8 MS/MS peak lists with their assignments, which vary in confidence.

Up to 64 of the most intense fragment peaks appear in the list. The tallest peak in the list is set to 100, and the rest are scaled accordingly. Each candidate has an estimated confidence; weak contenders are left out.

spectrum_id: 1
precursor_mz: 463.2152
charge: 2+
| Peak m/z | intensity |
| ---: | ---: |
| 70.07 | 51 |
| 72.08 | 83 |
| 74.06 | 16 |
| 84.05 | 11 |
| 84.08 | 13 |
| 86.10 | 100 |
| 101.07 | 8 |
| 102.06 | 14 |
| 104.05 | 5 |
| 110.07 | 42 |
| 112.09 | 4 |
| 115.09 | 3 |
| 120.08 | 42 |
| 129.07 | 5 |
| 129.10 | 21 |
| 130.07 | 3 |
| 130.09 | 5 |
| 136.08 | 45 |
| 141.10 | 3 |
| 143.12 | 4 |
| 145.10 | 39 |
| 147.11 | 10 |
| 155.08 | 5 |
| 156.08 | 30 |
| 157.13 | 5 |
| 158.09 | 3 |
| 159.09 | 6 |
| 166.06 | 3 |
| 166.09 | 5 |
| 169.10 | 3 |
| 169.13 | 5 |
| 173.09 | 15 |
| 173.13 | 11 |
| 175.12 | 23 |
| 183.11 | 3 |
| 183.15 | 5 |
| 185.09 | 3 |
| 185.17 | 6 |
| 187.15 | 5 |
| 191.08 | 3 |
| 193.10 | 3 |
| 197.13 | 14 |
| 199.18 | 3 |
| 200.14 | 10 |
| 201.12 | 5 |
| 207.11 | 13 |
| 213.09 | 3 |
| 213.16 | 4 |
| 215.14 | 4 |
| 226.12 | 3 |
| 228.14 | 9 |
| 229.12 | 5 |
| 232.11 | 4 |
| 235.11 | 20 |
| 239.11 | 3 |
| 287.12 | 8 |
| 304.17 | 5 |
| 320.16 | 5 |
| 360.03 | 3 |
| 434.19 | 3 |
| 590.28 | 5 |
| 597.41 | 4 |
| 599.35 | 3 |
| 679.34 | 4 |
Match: TAYGVFMH
Reliability: uncertain, 60%
Identified fragments: 156.08 [y(1)], 287.12 [y(2)], 434.19 [y(3)], 590.28 [y(5)], 173.09 [b(2)], 155.08 [b(2)-H2O], 74.06 [a(1)], 145.10 [a(2)], 207.11 [internal AY-CO], 235.11 [internal AY], 304.17 [internal GVF], 320.16 [internal YGV], 72.08 [imm V], 104.05 [imm M], 110.07 [imm H], 120.08 [imm F], 136.08 [imm Y]

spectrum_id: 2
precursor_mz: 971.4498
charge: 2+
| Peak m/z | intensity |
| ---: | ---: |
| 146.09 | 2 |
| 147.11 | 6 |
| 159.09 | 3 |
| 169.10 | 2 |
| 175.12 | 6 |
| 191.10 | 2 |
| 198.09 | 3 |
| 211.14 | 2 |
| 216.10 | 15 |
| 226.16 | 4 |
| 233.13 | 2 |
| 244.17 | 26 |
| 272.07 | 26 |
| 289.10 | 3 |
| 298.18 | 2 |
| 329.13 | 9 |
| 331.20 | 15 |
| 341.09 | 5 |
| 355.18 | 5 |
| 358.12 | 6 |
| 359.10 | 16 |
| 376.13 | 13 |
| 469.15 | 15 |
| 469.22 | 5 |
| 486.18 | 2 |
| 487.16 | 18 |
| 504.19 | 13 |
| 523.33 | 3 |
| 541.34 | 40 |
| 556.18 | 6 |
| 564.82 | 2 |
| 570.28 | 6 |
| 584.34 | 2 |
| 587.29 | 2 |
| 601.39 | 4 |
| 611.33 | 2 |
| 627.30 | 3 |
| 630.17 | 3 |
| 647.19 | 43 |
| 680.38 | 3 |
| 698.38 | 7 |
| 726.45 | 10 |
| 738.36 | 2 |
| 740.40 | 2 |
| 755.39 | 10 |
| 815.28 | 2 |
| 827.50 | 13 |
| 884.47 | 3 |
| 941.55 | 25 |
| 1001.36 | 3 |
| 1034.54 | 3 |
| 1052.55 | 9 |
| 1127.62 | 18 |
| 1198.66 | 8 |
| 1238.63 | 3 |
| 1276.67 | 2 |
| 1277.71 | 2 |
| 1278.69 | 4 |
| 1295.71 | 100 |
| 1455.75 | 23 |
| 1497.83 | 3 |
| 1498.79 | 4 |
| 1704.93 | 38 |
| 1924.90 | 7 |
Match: none found

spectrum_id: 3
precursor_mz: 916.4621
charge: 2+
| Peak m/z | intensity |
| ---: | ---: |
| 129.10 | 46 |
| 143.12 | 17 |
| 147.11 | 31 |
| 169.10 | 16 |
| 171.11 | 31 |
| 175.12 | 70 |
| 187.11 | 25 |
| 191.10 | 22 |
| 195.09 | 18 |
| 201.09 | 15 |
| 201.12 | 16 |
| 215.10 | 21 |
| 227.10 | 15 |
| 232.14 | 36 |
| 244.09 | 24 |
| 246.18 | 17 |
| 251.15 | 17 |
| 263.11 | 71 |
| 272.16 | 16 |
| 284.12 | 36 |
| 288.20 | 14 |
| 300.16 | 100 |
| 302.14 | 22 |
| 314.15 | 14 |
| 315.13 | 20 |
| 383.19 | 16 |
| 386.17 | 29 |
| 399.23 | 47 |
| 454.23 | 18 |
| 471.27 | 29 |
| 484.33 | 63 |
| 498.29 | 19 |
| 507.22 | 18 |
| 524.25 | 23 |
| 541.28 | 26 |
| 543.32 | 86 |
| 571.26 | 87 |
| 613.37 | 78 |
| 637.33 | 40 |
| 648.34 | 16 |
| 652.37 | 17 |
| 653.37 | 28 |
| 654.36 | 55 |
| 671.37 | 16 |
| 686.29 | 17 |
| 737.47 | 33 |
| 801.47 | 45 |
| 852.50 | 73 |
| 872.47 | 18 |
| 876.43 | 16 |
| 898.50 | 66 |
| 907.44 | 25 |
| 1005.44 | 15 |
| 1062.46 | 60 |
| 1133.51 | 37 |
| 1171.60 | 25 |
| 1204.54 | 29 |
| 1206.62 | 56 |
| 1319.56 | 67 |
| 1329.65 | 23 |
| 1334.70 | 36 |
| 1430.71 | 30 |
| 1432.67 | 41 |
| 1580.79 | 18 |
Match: DVSVTSAGDANTGLPEAVK via the M+1 peak
Reliability: probable, 90%
Mods: none
Elemental formula: C76H127N21O31
Protein's organism: Streptomyces rimosus
Identified fragments: 147.11 [y(1)], 246.18 [y(2)], 543.32 [y(5)], 1171.60 [y(12)], 1329.65 [y(14)], 1430.71 [y(15)], 215.10 [b(2)], 302.14 [b(3)], 129.10 [y(1)-H2O], 284.12 [b(3)-H2O], 383.19 [b(4)-H2O], 187.11 [a(2)], 907.44 [parent-NH3++]

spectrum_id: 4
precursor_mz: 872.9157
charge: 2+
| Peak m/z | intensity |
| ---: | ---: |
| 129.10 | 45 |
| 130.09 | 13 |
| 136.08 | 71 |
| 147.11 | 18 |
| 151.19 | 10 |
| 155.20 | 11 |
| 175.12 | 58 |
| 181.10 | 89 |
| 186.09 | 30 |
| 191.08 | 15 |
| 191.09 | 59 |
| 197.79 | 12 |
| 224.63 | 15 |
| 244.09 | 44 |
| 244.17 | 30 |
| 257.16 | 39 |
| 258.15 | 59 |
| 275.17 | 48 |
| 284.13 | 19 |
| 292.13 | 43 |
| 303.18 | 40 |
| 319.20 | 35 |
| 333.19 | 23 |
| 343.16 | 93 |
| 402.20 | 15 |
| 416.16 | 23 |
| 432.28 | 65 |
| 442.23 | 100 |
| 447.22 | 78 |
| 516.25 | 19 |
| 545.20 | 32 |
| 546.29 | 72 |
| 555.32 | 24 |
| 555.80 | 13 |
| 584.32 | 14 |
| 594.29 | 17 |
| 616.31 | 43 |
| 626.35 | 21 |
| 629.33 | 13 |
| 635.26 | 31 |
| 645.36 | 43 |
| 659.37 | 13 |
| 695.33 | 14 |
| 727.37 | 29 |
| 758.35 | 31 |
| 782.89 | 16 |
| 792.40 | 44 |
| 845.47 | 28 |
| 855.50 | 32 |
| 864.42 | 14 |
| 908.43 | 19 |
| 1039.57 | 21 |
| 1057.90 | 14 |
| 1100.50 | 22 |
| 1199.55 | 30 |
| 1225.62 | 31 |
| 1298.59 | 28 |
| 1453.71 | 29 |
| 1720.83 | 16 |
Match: YQGGNN(+0.98)AGHTVVVGDQK
Reliability: probable, 90%
Could also be: YQGGN(+0.98)NAGHTVVVGDQK (outside chance, 5%)
Too few site-determining ions to place the modification firmly.
Mods: deamidation on N6
Elemental formula: C73H113N23O27
Error: -0.4 ppm
Protein's organism: Streptomyces rimosus
Identified fragments for the leading candidate: 147.11 [y(1)], 275.17 [y(2)], 447.22 [y(4)], 546.29 [y(5)], 645.36 [y(6)], 845.47 [y(8)], 1039.57 [y(10)], 555.80 [y(11)++], 1225.62 [y(12)], 1453.71 [y(15)], 727.37 [y(15)++], 292.13 [b(2)], 1100.50 [b(11)], 1199.55 [b(12)], 1298.59 [b(13)], 129.10 [y(1)-H2O], 130.09 [y(1)-NH3], 257.16 [y(2)-H2O], 258.15 [y(2)-NH3], 782.89 [y(16)-NH3++], 244.09 [internal N(+0.98)AG], 136.08 [imm Y]

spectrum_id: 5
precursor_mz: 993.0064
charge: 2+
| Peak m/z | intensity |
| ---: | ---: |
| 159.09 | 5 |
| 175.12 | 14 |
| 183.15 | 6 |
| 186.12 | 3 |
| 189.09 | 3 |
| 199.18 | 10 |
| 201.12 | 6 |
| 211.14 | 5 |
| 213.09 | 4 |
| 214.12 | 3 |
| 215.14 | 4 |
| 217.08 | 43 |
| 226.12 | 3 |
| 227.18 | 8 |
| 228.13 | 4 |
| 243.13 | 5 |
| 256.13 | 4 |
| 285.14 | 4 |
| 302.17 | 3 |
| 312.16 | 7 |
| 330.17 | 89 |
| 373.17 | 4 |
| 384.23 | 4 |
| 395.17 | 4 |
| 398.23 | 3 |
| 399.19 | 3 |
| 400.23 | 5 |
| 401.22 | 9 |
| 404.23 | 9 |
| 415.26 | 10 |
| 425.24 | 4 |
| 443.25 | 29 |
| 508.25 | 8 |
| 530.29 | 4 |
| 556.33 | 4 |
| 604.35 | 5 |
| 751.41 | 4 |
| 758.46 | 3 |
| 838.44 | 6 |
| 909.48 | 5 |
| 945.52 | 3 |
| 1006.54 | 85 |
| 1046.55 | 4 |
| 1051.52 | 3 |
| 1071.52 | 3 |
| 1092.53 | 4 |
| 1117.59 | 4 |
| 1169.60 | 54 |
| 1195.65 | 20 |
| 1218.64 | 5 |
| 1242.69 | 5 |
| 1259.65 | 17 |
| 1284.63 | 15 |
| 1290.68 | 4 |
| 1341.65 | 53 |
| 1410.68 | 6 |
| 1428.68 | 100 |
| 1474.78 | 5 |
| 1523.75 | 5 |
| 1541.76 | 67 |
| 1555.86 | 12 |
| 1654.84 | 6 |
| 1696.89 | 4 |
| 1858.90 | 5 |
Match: SELILSGDYPASFTVSAAR via the M+1 peak
Reliability: secure, 99%
Mods: none
Elemental formula: C88H138N22O30
Protein's organism: Streptomyces rimosus
Identified fragments: 175.12 [y(1)], 404.23 [y(4)], 604.35 [y(6)], 751.41 [y(7)], 838.44 [y(8)], 909.48 [y(9)], 1006.54 [y(10)], 1169.60 [y(11)], 1284.63 [y(12)], 1341.65 [y(13)], 1428.68 [y(14)], 1541.76 [y(15)], 1654.84 [y(16)], 217.08 [b(2)], 330.17 [b(3)], 443.25 [b(4)], 556.33 [b(5)], 1410.68 [y(14)-H2O], 1523.75 [y(15)-H2O], 312.16 [b(3)-H2O], 425.24 [b(4)-H2O], 189.09 [a(2)], 302.17 [a(3)], 415.26 [a(4)], 199.18 [internal LI-CO], 201.12 [internal LS], 215.14 [internal EL-CO], 227.18 [internal LI], 243.13 [internal EL], 373.17 [internal LSGD]

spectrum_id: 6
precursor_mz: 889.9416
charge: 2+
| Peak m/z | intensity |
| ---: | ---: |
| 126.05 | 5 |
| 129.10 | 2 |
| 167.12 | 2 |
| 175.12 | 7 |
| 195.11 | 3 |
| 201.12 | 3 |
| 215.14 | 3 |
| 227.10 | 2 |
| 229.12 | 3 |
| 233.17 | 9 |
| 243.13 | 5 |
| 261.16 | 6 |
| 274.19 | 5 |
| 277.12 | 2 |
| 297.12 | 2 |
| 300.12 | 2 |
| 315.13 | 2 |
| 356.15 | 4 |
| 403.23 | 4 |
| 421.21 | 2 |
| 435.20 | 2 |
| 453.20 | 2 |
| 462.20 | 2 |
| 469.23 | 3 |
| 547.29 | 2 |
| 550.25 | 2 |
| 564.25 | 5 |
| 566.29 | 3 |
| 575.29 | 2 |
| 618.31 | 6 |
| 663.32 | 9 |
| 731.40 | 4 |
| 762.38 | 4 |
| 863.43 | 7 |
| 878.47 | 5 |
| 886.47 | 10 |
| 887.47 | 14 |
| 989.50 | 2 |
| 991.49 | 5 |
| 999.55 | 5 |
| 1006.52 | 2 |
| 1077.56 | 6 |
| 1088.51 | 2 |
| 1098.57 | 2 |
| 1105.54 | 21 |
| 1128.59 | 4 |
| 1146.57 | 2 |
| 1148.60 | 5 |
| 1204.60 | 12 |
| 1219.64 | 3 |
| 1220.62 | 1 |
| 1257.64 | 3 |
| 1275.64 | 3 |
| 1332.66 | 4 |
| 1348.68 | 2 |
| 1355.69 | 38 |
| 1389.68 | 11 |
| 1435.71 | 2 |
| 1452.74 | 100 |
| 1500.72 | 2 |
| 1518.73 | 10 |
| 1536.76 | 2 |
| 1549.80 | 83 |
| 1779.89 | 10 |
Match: IFEGGAVNQTVVEMER
Reliability: secure, 99%
Mods: none
Elemental formula: C76H123N21O26S
Error: +1.0 ppm
Protein's organism: Streptomyces rimosus
Identified fragments: 175.12 [y(1)], 435.20 [y(3)], 564.25 [y(4)], 663.32 [y(5)], 762.38 [y(6)], 863.43 [y(7)], 991.49 [y(8)], 1105.54 [y(9)], 1204.60 [y(10)], 1275.64 [y(11)], 1332.66 [y(12)], 1389.68 [y(13)], 1518.73 [y(14)], 261.16 [b(2)], 575.29 [b(6)], 1088.51 [y(9)-NH3], 1257.64 [y(11)-H2O], 1500.72 [y(14)-H2O], 233.17 [a(2)], 547.29 [a(6)], 315.13 [internal EGGA]

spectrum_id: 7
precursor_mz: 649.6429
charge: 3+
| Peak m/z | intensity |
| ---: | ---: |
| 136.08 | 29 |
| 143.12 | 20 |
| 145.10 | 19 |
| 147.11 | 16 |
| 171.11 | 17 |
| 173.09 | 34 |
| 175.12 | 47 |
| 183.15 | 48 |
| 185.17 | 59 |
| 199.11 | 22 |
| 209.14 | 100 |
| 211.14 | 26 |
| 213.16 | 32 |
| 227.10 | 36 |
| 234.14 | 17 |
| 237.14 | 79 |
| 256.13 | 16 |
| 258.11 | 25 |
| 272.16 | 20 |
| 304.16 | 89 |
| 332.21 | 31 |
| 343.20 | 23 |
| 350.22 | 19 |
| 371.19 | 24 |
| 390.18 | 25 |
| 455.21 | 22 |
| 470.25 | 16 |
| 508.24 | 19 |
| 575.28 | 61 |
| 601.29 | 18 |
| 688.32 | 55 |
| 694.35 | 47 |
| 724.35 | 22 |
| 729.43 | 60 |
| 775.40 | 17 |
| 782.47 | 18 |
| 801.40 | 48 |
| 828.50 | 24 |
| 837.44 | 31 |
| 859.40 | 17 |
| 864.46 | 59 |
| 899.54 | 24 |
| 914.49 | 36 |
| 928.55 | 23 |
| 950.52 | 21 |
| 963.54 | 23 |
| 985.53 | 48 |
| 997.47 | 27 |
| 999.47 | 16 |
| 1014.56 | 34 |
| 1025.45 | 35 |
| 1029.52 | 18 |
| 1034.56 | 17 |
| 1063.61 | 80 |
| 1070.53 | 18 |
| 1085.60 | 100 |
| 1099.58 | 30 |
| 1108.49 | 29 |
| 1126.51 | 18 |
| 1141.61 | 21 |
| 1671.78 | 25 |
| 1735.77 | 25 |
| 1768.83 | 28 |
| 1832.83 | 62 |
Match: LPPELDFAGM(+15.99)FHGVDER via the M+1 peak
Reliability: favoured, 75%
Identified fragments: 175.12 [y(1)], 304.16 [y(2)], 575.28 [y(5)], 1735.77 [y(15)], 1832.83 [y(16)], 211.14 [b(2)], 999.47 [y(9)-CH4SO], 1671.78 [y(15)-CH4SO], 1768.83 [y(16)-CH4SO], 183.15 [a(2)]

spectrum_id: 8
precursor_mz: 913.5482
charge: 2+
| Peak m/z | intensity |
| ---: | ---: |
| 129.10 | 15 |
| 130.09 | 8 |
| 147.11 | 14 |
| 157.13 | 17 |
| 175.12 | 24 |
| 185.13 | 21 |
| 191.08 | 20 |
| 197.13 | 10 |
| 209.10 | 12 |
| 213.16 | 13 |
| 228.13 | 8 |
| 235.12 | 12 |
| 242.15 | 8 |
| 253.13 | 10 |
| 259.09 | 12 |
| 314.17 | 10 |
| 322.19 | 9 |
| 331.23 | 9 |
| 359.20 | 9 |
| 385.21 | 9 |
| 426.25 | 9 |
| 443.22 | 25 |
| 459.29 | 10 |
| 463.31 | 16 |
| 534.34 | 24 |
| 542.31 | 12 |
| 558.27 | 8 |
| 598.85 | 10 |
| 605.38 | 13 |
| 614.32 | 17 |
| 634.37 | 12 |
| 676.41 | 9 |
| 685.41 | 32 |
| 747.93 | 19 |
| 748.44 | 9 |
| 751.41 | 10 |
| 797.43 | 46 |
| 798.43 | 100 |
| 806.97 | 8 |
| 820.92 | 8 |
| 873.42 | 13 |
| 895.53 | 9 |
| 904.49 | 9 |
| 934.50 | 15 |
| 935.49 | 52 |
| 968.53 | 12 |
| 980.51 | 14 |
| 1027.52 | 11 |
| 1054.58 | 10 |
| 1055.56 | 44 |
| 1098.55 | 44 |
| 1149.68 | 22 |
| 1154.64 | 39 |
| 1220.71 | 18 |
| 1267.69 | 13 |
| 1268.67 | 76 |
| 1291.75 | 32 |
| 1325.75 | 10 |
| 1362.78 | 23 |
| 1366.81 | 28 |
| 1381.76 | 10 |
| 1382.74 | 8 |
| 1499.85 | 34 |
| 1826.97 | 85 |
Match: VLIHAAAGGVGHLAVQIAK via the M+1 peak
Reliability: secure, 99%
Mods: none
Elemental formula: C83H141N25O21
Protein's organism: Streptomyces rimosus
Identified fragments: 147.11 [y(1)], 331.23 [y(3)], 459.29 [y(4)], 1149.68 [y(12)], 1220.71 [y(13)], 1291.75 [y(14)], 1362.78 [y(15)], 1499.85 [y(16)], 806.97 [y(17)++], 213.16 [b(2)], 463.31 [b(4)], 534.34 [b(5)], 605.38 [b(6)], 676.41 [b(7)], 542.31 [b(12)++], 598.85 [b(13)++], 634.37 [b(14)++], 1366.81 [b(15)], 747.93 [b(16)++], 129.10 [y(1)-H2O], 130.09 [y(1)-NH3], 322.19 [internal IHA]

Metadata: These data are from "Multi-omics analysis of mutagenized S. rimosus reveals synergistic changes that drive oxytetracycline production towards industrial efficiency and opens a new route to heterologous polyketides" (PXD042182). In terms of species, the sample is from Streptomyces rimosus subsp. rimosus. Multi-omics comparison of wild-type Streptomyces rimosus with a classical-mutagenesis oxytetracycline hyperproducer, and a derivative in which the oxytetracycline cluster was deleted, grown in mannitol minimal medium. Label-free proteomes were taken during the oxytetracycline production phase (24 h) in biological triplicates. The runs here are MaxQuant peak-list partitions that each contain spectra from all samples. Cleaved with trypsin. Mass spectrometer: Q Exactive HF. Fragment peaks have been charge-reduced to 1+ wherever their charge could be determined.